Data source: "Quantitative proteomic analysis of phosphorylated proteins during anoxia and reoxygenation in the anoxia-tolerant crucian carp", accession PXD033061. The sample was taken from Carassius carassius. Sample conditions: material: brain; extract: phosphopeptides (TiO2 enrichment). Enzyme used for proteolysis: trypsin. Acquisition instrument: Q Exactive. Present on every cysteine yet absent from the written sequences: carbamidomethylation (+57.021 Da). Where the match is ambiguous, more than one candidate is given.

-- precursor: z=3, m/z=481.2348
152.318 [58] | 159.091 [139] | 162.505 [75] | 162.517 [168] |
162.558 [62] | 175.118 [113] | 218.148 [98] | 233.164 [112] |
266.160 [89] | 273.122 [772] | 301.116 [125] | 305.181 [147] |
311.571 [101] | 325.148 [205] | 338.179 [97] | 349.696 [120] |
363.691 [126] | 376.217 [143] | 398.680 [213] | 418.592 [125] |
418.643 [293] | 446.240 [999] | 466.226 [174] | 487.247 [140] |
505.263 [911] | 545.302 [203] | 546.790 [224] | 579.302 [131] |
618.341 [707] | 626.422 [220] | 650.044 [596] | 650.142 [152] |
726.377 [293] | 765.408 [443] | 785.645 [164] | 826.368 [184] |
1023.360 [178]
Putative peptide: KHS(+79.97)MLFIEASAK (very high)
Modifications: phosphorylation on S3
Chemical formula: C61H101N16O20PS
Calculated mass: 1440.6836 Da
Precursor mass error: -0.7 ppm
Matched intensity: 37%
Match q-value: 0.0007
Peak assignments:
ion	m/z
y2	218.148
b2	266.160
y3	305.181
b6-H3PO4++	363.691
y4	376.217
b4-H3PO4	466.226
y5-H2O	487.247
y5	505.263
b5-H3PO4	579.302
y6	618.341
b6-H3PO4	726.377
y7	765.408